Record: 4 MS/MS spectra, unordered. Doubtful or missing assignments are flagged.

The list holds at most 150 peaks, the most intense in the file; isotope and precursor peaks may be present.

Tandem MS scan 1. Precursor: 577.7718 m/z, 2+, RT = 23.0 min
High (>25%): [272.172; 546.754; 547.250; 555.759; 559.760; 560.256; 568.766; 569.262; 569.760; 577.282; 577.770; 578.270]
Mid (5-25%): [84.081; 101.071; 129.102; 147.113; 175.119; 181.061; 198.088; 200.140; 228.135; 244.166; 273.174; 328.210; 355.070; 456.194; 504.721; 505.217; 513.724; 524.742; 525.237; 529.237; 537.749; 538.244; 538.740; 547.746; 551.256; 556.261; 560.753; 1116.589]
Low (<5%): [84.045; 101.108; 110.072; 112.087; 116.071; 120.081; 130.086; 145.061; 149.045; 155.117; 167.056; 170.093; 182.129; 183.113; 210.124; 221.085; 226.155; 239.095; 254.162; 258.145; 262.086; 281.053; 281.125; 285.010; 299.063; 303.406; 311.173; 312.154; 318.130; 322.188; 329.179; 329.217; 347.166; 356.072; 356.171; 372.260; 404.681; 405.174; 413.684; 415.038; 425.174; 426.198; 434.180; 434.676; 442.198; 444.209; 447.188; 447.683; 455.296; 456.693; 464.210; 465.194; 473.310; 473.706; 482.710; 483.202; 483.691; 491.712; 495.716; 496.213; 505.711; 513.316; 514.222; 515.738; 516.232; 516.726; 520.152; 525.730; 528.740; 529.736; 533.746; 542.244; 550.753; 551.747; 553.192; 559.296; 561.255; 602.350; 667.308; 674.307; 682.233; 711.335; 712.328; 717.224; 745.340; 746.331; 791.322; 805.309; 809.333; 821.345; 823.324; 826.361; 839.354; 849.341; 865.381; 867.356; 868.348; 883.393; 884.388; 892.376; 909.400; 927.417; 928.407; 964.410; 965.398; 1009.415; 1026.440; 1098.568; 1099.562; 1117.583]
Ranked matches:
1) QVTDAETKPK with a calcium ion in place of two protons (+37.947 Da) (unlocalised) (90%)
Labelled peaks: 147.113 is y_1 | 244.166 is y_2 | 372.260 is y_3 | 473.310 is y_4 | 711.335 is y_6 | 356.171 is y_6^2+ | 826.361 is y_7 | 413.684 is y_7^2+ | 927.417 is y_8 | 464.210 is y_8^2+ | 228.135 is b_2 | 329.179 is b_3 | 444.209 is b_4 | 682.233 is b_6 | 456.194 is b_8^2+ | 504.721 is b_9^2+ | 129.102 is y_1-18 | 130.086 is y_1-17 | 226.155 is y_2-18 | 455.296 is y_4-18 | 347.166 is y_6-18^2+ | 809.333 is y_7-17 | 404.681 is y_7-18^2+ | 405.174 is y_7-17^2+ | 909.400 is y_8-18 | 210.124 is b_2-18 | 311.173 is b_3-18 | 312.154 is b_3-17 | 426.198 is b_4-18 | 447.188 is b_8-18^2+ | 447.683 is b_8-17^2+ | 495.716 is b_9-18^2+ | 101.071 is a_1 | 200.140 is a_2 | 568.766 is prec-18^2+ | 569.262 is prec-17^2+ | 577.770 is prec^2+ | 84.045 is Q-17 immonium | 84.081 is K-17 immonium | 101.108 is K immonium | 456.693 is b_8^2+ isotope | 496.213 is b_9-18^2+ isotope | 569.760 is prec-17^2+ isotope | 578.270 is prec^2+ isotope

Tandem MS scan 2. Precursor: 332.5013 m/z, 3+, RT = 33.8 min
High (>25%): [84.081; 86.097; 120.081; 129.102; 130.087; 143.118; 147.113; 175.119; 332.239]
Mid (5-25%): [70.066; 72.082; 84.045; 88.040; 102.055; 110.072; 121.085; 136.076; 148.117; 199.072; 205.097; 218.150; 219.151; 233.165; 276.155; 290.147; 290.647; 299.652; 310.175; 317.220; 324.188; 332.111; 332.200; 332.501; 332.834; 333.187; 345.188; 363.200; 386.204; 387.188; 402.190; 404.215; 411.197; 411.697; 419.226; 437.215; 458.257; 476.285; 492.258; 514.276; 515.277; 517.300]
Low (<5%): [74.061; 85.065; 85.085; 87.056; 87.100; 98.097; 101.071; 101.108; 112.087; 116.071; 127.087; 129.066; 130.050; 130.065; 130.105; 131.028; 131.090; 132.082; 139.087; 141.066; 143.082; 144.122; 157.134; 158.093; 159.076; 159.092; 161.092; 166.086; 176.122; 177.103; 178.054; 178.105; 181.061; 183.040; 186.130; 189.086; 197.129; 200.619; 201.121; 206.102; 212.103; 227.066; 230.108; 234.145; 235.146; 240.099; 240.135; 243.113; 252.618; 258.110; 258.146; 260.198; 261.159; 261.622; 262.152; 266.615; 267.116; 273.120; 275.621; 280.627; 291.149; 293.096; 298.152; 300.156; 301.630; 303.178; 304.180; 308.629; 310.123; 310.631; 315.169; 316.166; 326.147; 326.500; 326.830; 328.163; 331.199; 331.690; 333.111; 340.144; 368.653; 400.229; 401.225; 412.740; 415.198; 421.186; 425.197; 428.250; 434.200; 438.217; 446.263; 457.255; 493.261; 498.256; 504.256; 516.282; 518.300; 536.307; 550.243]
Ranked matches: no confident match

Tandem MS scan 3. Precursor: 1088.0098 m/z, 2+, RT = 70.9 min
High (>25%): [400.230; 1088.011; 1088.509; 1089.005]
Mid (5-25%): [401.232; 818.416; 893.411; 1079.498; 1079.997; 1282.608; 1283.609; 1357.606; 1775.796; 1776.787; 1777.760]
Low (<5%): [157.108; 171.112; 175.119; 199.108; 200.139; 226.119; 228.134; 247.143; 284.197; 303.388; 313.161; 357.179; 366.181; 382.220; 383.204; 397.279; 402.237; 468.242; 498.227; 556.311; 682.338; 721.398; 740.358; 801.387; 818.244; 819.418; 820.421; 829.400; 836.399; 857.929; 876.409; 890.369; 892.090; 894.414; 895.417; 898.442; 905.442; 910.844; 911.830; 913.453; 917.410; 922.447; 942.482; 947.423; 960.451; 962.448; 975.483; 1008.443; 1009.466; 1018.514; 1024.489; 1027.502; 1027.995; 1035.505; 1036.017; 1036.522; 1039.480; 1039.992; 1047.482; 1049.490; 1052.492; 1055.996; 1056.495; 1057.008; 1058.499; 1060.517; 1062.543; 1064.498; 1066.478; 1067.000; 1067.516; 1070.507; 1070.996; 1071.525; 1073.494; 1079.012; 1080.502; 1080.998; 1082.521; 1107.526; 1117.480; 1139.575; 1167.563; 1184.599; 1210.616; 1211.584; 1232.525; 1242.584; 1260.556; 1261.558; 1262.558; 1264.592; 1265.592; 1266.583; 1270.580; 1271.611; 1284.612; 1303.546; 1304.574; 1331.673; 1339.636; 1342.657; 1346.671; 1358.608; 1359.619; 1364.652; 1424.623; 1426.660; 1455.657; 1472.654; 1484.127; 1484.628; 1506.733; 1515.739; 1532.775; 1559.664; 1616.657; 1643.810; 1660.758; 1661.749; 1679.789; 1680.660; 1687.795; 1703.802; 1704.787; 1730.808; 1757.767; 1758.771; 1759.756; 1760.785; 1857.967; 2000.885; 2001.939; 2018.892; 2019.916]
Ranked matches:
1) RAAFGISDSYVDGSSFDPQR (99%)
Labelled peaks: 175.119 is y_1 | 400.230 is y_3 | 836.399 is y_7 | 893.411 is y_8 | 1008.443 is y_9 | 1270.580 is y_11 | 1357.606 is y_12 | 1559.664 is y_14 | 2018.892 is y_19 | 818.416 is b_8 | 905.442 is b_9 | 1167.563 is b_11 | 1282.608 is b_12 | 1339.636 is b_13 | 1426.660 is b_14 | 1660.758 is b_16 | 1775.796 is b_17 | 2000.885 is b_19 | 157.108 is y_1-18 | 382.220 is y_3-18 | 383.204 is y_3-17 | 498.227 is y_4-17 | 801.387 is b_8-17 | 1264.592 is b_12-18 | 1265.592 is b_12-17 | 1757.767 is b_17-18 | 1758.771 is b_17-17 | 1079.012 is prec-18^2+ | 1079.498 is prec-17^2+ | 1088.011 is prec^2+ | 171.112 is int. GI | 226.119 is int. PQ | 401.232 is y_3 isotope | 402.237 is y_3 2nd isotope | 819.418 is b_8 isotope | 820.421 is b_8 2nd isotope | 894.414 is y_8 isotope | 895.417 is y_8 2nd isotope | 1079.997 is prec-17^2+ isotope | 1080.502 is prec-17^2+ 2nd isotope | 1080.998 is prec-17^2+ 3rd isotope | 1088.509 is prec^2+ isotope | 1089.005 is prec^2+ 2nd isotope | 1283.609 is b_12 isotope | 1284.612 is b_12 2nd isotope | 1358.608 is y_12 isotope | 1359.619 is y_12 2nd isotope | 1661.749 is b_16 isotope | 1776.787 is b_17 isotope

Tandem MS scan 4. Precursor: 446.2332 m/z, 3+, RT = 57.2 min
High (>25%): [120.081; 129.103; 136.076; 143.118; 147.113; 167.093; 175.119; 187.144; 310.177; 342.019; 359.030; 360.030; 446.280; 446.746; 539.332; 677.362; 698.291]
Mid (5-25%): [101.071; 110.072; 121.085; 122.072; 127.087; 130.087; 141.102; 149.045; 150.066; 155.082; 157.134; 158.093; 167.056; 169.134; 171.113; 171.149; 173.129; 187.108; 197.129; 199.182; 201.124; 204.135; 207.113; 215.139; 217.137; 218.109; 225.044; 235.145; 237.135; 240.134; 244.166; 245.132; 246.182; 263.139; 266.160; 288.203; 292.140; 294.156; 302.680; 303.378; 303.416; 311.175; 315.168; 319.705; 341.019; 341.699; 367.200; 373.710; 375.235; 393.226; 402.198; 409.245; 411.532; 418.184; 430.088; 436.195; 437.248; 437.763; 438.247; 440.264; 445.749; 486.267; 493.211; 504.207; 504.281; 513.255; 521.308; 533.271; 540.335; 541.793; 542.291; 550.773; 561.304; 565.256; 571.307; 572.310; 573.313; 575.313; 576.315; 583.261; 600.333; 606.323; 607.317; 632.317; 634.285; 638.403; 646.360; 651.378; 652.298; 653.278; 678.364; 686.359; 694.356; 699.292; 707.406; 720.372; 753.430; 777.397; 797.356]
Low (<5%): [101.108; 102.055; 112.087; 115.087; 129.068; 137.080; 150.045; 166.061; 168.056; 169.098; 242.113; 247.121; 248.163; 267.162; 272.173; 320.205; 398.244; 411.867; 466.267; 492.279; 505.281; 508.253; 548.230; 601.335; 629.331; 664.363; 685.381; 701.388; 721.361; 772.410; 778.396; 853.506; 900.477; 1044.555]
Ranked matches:
1) (cam)-KESYSIYVYK (40%)
Labelled peaks: 147.113 is y_1 | 310.177 is y_2 | 409.245 is y_3 | 572.310 is y_4 | 315.168 is b_2 | 402.198 is b_3 | 565.256 is b_4 | 652.298 is b_5 | 129.103 is y_1-18 | 130.087 is y_1-17 | 548.230 is b_4-17 | 634.285 is b_5-18 | 101.108 is K immonium | 102.055 is E immonium | 136.076 is Y immonium | 137.080 is Y immonium isotope | 573.313 is y_4 isotope

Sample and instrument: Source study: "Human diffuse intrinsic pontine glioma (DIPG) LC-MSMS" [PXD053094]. The sample under study is from Homo sapiens. Recorded for this sample: material: anti-Flag immunoprecipitate from whole-cell lysate; extract: Flag affinity pull-down, SDS-PAGE gel bands. For digestion, trypsin was used. Spectra from Q Exactive HF, fragmentation method HCD.